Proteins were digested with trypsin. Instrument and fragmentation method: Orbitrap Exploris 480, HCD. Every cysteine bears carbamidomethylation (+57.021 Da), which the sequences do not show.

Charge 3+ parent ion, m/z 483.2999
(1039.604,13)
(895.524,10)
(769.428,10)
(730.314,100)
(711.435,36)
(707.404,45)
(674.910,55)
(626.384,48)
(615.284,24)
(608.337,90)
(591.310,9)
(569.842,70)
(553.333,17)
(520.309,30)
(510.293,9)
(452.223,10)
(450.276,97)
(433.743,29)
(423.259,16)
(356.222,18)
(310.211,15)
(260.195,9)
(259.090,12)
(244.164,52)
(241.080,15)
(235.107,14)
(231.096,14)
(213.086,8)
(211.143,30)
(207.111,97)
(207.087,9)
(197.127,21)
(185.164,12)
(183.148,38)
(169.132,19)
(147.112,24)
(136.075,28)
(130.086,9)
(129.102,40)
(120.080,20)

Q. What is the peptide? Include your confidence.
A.
* VPLVAEKPLKEPK (99%)

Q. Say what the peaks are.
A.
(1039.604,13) [y9]
(895.524,10) [none]
(769.428,10) [none]
(730.314,100) [none]
(711.435,36) [y6]
(707.404,45) [none]
(674.910,55) [y12++]
(626.384,48) [y11++]
(615.284,24) [none]
(608.337,90) [none]
(591.310,9) [none]
(569.842,70) [y10++]
(553.333,17) [none]
(520.309,30) [y9++]
(510.293,9) [int PLVAE]
(452.223,10) [none]
(450.276,97) [y12+++]
(433.743,29) [none]
(423.259,16) [none]
(356.222,18) [y6++]
(310.211,15) [b3]
(260.195,9) [none]
(259.090,12) [none]
(244.164,52) [y2]
(241.080,15) [none]
(235.107,14) [none]
(231.096,14) [none]
(213.086,8) [none]
(211.143,30) [none]
(207.111,97) [none]
(207.087,9) [none]
(197.127,21) [b2]
(185.164,12) [none]
(183.148,38) [none]
(169.132,19) [a2]
(147.112,24) [y1]
(136.075,28) [none]
(130.086,9) [y1-NH3]
(129.102,40) [y1-H2O]
(120.080,20) [none]